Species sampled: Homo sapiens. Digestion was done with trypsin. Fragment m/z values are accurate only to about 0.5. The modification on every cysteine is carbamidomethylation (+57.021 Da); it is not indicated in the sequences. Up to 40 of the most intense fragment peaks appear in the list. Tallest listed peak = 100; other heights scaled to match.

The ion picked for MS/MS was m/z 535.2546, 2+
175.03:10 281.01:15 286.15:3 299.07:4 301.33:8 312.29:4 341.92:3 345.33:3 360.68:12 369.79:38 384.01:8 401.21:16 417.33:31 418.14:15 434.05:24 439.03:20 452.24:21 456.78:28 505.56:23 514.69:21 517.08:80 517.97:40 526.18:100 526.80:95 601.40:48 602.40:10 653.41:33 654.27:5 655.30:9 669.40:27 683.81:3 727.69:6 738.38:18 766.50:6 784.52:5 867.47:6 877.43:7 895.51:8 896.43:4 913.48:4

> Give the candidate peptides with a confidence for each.
ERDHDLER 90%

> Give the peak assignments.
175.03: y1+
401.21: b3+
417.33: y3+
526.18: precursor-H2O++
653.41: b5+
654.27: b5+ isotope
669.40: y5+
738.38: a6+
784.52: y6+
867.47: a7+
877.43: b7-H2O+
895.51: b7+
896.43: b7+ isotope

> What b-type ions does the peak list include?
b3, b5 and b7.

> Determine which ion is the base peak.
Peak m/z 526.18 -> precursor-H2O++: the whole peptide after loss of water.

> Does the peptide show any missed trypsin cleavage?
1 altogether: after R2.